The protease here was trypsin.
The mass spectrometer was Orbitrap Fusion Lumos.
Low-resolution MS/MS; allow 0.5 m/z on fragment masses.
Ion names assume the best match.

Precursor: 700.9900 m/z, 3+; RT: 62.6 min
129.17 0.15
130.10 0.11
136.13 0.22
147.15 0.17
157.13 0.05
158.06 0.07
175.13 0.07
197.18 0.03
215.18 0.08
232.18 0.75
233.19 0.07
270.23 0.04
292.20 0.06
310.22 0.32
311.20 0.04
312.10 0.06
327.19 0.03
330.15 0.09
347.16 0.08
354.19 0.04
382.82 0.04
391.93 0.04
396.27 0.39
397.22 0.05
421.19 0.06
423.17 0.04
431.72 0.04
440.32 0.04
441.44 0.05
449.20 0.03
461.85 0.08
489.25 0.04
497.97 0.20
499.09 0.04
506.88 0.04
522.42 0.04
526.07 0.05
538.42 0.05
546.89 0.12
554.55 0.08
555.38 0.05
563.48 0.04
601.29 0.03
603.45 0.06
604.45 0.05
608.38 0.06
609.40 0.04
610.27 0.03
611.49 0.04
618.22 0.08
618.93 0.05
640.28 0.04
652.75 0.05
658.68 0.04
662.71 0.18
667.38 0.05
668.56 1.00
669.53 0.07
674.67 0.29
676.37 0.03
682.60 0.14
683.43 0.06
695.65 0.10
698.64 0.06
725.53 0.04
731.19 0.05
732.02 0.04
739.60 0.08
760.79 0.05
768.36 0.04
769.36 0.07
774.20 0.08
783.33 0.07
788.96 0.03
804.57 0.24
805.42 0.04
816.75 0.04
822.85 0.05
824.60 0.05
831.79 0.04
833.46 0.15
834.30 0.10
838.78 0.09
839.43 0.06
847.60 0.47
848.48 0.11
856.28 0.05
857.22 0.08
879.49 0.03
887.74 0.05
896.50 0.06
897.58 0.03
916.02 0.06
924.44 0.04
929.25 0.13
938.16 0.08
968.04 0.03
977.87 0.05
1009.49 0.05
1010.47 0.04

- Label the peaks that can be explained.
  y1 (147.15), y2 (310.22), y5 (640.28), y6 (768.36), y8 (1009.49), y13++ (804.57), b2 (270.23), b3 (327.19), b9++ (546.89), b4-H3PO4 (396.27), b6-H3PO4 (608.38), b8-H3PO4++ (440.32), b9-H3PO4++ (497.97), b11-H3PO4++ (618.22), b12-H3PO4++ (682.60), b13-H3PO4++ (739.60), b15-H3PO4++ (847.60), b16-H3PO4++ (929.25), a1 or y1-H2O (129.17), b10-H3PO4++ or y9-NH3++ (554.55), prec-H3PO4+++ (668.56), imm(Y) (136.13), b4-H3PO4 13C (397.22)

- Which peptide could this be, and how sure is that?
  RLGS[Phospho]PDRDDIQQNSEYK
Confidence: 99%

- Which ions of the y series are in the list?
  y1, y2, y5, y6, y8 and y13.

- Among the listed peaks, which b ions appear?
  b2, b3 and b9.

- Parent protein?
  Elongator complex protein 4 (ELP4, Q02884), residues 219 to 235.